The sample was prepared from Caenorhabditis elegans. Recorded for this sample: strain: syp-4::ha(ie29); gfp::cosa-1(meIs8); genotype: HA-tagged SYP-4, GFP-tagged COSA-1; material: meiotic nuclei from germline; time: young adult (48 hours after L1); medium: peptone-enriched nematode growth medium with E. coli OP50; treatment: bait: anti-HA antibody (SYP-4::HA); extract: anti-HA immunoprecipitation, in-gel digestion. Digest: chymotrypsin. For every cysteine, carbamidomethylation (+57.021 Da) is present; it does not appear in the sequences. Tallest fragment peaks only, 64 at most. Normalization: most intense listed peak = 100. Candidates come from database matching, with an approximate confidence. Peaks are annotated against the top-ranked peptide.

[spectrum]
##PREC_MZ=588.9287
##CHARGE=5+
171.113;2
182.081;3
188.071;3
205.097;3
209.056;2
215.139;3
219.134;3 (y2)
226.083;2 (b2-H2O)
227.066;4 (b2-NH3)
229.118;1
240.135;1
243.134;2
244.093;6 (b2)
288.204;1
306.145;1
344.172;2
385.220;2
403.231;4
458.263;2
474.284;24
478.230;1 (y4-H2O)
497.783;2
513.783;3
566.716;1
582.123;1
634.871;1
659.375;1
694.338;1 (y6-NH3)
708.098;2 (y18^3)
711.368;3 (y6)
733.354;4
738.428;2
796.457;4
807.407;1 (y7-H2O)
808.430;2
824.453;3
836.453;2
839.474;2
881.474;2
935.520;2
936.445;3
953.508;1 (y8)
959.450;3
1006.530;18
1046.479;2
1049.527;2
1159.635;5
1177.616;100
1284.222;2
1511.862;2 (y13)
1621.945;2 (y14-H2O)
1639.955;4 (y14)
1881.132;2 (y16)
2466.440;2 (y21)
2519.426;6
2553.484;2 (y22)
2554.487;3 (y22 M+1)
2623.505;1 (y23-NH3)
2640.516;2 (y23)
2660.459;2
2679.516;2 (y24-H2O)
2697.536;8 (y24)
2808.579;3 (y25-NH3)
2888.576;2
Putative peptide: DQGSSSEKIQKLKIAKVFKNSKYNSL
Assignment confidence: high
Not ruled out: -
Mods: none
Precursor mass error: -0.3 ppm
Bond coverage: 11 of 25
Species: Bos taurus
Measured neutral mass: 2939.607 Da